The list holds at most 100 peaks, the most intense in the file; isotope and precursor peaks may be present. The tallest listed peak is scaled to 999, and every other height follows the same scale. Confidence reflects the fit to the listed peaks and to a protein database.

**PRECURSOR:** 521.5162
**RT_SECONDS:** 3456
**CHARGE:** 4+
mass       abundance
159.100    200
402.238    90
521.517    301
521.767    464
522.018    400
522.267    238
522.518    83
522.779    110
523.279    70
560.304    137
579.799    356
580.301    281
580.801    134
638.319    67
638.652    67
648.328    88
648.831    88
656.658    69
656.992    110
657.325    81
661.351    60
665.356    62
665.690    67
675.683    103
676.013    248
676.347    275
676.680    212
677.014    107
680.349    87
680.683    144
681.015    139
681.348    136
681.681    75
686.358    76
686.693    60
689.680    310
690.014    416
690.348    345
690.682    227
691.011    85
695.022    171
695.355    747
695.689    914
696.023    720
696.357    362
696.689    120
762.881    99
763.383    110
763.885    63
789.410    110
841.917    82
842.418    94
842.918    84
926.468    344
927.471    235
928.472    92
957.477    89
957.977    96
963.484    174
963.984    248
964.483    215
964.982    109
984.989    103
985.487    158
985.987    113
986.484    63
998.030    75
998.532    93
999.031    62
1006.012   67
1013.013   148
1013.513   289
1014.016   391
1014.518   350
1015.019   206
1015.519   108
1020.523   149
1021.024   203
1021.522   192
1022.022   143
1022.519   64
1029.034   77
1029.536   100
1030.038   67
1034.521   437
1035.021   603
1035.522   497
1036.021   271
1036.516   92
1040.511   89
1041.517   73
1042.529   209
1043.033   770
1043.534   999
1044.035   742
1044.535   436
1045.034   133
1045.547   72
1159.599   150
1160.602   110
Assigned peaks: 159.100 -> z1 | 579.799 -> z10++ | 648.328 -> z11++ | 762.881 -> z13++ | 841.917 -> z15++ | 656.658 -> z18+++ | 402.238 -> c4 | 560.304 -> c6 | 661.351 -> c7 | 789.410 -> c8 | 926.468 -> c9 | 963.484 -> c18++ | 1159.599 -> z10+H | 521.517 -> p++++ | 695.022 -> p+++ | 521.767 -> p++++ isotope | 522.018 -> p++++ 2nd isotope | 522.267 -> p++++ 3rd isotope | 580.301 -> z10++ isotope | 580.801 -> z10++ 2nd isotope | 648.831 -> z11++ isotope | 656.992 -> z18+++ isotope | 657.325 -> z18+++ 2nd isotope | 763.383 -> z13++ isotope | 763.885 -> z13++ 2nd isotope | 842.418 -> z15++ isotope | 842.918 -> z15++ 2nd isotope | 927.471 -> c9 isotope | 928.472 -> c9 2nd isotope | 963.984 -> c18++ isotope | 964.483 -> c18++ 2nd isotope | 964.982 -> c18++ 3rd isotope | 1160.602 -> z10+H isotope
Plausible peptides:
1) VAVDTGTQHNQISAGC(cam)LRR: very high
Formula: C84H143N31O29S; Cleavages seen: 7 of 18; Measured neutral mass: 2082.036 Da; Order not shown by the fragments: A2-D4, T5-G6, N10-R18

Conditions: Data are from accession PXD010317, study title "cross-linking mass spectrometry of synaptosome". The sample was taken from Mus musculus. Recorded for this sample: run type: fraction series; strain: C57BL/6; material: hippocampus; extract: synaptosome fraction; treatment: DSSO cross-linking; fraction: SCX fraction 18. enzyme=trypsin. Run on LTQ Orbitrap Elite, fragmented with ETD.